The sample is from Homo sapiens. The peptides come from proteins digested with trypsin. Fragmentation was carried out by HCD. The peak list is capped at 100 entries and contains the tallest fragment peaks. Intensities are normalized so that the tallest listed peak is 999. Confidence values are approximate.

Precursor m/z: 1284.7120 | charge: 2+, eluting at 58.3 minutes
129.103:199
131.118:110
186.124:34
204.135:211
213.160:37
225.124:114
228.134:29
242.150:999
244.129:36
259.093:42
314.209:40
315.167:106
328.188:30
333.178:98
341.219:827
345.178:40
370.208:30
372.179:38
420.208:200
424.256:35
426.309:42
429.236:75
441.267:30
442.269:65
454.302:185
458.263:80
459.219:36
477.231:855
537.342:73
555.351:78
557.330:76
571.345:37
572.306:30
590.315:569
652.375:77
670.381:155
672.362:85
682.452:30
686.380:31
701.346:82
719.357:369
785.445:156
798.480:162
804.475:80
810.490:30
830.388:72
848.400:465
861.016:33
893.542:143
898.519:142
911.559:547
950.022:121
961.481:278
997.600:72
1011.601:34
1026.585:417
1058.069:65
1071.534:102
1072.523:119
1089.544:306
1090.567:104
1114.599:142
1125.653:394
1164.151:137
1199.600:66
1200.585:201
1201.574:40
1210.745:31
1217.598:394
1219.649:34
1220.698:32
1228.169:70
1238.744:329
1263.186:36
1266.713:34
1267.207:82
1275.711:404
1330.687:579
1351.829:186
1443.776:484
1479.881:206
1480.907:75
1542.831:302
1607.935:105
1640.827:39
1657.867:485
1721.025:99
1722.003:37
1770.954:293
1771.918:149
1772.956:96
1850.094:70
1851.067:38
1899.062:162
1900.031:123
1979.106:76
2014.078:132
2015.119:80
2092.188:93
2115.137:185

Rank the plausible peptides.
  IQVLTDKIDVLLQQIEELGSEGK (confidence 0.99)

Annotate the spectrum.
129.103 -> y1-H2O; 186.124 -> y2-H2O; 204.135 -> y2; 213.160 -> internal VL; 225.124 -> b2-NH3; 228.134 -> internal QV; 242.150 -> b2; 244.129 -> internal DK; 259.093 -> internal EE; 314.209 -> internal VLT; 315.167 -> y3-H2O; 328.188 -> internal IDV; 333.178 -> y3; 341.219 -> b3; 345.178 -> internal TDK; 370.208 -> internal LQQ; 372.179 -> internal IEE; 420.208 -> y4; 426.309 -> a4; 429.236 -> internal VLTD; 442.269 -> internal QVLT; 454.302 -> b4; 458.263 -> internal LTDK; 459.219 -> y5-H2O; 477.231 -> y5; 537.342 -> b5-H2O; 555.351 -> b5; 572.306 -> y6-H2O; 590.315 -> y6; 652.375 -> b6-H2O; 670.381 -> b6; 701.346 -> y7-H2O; 719.357 -> y7; 798.480 -> b7; 804.475 -> b14++; 830.388 -> y8-H2O; 848.400 -> y8; 861.016 -> b15++; 893.542 -> b8-H2O; 911.559 -> b8; 950.022 -> y17++; 961.481 -> y9; 1026.585 -> b9; 1058.069 -> y19++; 1071.534 -> y10-H2O; 1072.523 -> y10-NH3; 1089.544 -> y10; 1114.599 -> y20++; 1125.653 -> b10; 1164.151 -> y21++; 1199.600 -> y11-H2O; 1200.585 -> y11-NH3; 1210.745 -> a11; 1217.598 -> y11; 1219.649 -> y22-NH3++; 1228.169 -> y22++; 1238.744 -> b11; 1275.711 -> precursor-H2O++; 1330.687 -> y12; 1351.829 -> b12; 1443.776 -> y13; 1479.881 -> b13; 1542.831 -> y14; 1607.935 -> b14; 1640.827 -> y15-NH3; 1657.867 -> y15; 1721.025 -> b15; 1770.954 -> y16; 1899.062 -> y17; 1979.106 -> b17; 2014.078 -> y18; 2092.188 -> b18; 2115.137 -> y19